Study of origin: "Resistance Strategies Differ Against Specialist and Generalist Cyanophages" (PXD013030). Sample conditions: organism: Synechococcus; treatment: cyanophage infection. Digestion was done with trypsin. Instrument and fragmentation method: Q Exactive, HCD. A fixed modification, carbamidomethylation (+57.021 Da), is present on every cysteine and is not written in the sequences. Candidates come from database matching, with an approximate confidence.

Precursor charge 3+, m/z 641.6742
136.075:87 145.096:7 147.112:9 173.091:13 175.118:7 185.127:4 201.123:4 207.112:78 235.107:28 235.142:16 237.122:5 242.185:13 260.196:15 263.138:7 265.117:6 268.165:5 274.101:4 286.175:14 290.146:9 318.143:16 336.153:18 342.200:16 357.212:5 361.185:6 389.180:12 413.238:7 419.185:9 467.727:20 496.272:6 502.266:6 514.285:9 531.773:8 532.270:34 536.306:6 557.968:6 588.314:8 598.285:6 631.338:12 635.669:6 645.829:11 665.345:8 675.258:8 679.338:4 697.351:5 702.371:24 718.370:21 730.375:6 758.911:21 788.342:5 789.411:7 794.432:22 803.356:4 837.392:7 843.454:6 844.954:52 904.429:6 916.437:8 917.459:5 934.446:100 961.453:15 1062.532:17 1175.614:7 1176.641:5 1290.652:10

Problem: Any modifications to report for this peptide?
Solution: No modifications to list.

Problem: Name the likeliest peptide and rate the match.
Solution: AYTALLDLKPGDEFEIK
Posterior probability: 99%

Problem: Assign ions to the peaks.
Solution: 136.08 (immonium Y), 145.10 (internal TA-CO), 147.11 (y1+), 173.09 (internal TA), 185.13 (internal AL), 207.11 (a2+), 235.11 (b2+), 237.12 (internal YT-CO), 242.19 (y2-H2O+), 260.20 (y2+), 265.12 (internal YT), 268.17 (internal TAL-H2O), 286.18 (internal TAL), 318.14 (b3-H2O+), 336.15 (b3+), 342.20 (internal LLD), 357.21 (internal DLK), 389.18 (b4-H2O+), 413.24 (internal ALLD), 467.73 (y8++), 502.27 (b5-H2O+), 531.77 (y9++), 536.31 (y4+), 588.31 (y10++), 635.67 (prec-H2O+++), 645.83 (y11++), 665.35 (y5+), 675.26 (internal PGDEFE), 702.37 (y12++), 730.38 (b7-H2O+), 758.91 (y13++), 794.43 (y14++), 837.39 (y7+), 843.45 (b8-H2O+), 844.95 (y15++), 916.44 (y8-H2O+), 934.45 (y8+), 1062.53 (y9+), 1175.61 (y10+), 1290.65 (y11+)